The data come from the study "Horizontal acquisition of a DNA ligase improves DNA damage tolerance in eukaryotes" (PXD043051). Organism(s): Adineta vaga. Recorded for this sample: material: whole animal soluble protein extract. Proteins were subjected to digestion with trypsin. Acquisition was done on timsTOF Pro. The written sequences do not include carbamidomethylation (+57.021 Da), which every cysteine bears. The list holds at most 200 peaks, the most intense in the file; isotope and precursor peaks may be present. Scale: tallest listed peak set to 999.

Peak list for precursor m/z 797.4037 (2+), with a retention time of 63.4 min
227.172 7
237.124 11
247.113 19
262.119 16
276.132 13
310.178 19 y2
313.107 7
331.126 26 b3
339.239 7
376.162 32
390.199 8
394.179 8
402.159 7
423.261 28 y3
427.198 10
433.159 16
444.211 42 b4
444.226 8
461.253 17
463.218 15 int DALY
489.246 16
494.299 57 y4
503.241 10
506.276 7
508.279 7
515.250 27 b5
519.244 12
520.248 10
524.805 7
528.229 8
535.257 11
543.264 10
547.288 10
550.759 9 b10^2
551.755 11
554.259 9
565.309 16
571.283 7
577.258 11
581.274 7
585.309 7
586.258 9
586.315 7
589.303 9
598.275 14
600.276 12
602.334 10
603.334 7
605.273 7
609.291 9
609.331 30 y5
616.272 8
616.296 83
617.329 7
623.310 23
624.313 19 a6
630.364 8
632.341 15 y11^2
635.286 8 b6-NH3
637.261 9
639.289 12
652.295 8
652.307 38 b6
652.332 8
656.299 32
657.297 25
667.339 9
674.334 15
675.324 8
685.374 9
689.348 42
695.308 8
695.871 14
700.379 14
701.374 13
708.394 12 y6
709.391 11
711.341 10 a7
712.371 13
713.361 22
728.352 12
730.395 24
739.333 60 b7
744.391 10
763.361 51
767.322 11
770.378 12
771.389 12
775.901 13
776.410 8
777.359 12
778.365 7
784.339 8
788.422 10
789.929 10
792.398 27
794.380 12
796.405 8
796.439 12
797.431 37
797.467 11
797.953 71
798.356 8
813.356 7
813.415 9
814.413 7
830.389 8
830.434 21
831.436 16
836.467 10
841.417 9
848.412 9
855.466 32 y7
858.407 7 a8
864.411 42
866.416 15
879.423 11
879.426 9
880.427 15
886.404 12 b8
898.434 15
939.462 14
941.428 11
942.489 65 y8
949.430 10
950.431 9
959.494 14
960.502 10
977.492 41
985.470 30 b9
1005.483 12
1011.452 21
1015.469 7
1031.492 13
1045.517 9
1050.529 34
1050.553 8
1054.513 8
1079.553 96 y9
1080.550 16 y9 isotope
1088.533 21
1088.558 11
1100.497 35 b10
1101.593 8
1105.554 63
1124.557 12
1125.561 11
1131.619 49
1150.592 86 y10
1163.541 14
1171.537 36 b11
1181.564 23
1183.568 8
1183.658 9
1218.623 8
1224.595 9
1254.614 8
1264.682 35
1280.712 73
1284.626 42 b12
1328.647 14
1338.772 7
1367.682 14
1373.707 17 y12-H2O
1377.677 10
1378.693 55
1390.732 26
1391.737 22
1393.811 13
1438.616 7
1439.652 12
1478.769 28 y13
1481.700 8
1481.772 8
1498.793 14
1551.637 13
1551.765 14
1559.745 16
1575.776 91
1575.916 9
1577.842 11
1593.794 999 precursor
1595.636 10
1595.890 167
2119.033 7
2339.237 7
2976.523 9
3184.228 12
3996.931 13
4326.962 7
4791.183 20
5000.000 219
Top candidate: DSQIAHSFVDALYK
Assignment confidence: 0.99
Close rivals: -
Mods: none
Calculated mass: 1592.7835 Da
Precursor error: +5.9 ppm
Explained intensity: 40%
Order taken from the database: S2-Q3, Y13-K14
Further peaks fit a co-eluting peptide: SQPVGIAYDWVSDR (2+, m/z 796.89): y6 (777.36), y8 (1011.45), y10 (1181.56), y12 (1377.68)